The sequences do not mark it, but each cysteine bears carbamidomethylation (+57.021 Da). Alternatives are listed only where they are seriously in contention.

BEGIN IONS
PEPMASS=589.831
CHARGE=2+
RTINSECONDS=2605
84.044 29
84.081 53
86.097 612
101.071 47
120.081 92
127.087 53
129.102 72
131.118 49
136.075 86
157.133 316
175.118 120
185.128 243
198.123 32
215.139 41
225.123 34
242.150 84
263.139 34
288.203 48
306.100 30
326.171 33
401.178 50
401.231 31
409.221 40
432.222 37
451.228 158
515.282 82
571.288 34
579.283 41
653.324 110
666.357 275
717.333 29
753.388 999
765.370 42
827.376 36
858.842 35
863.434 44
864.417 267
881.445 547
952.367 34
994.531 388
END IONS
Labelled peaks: 175.118 y1 +R, 409.221 y3 +YA, 666.357 y6 +GSL, 753.388 y7 +S, 881.445 y8 +Q, 994.531 y9 +L, 185.128 b2 +AI, 863.434 y8-H2O, 864.417 y8-NH3, 432.222 y8-H2O²⁺, 157.133 a2, 242.150 internal-LQ, 84.044 imm(Q-NH3), 86.097 imm(L/I), 101.071 imm(Q), 136.075 imm(Y)
Hits:
  AILQSGSLYAR [very strong]
PTMs: none
Formula: C52H87N15O16
Matched intensity: 77%
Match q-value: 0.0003
Order not fixed by the main ion series: A1-I2, G6-L8, Y9-A10

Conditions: Species sampled: Schistosoma mansoni. Enzymatic digestion was performed using trypsin. Measured on Q Exactive HF.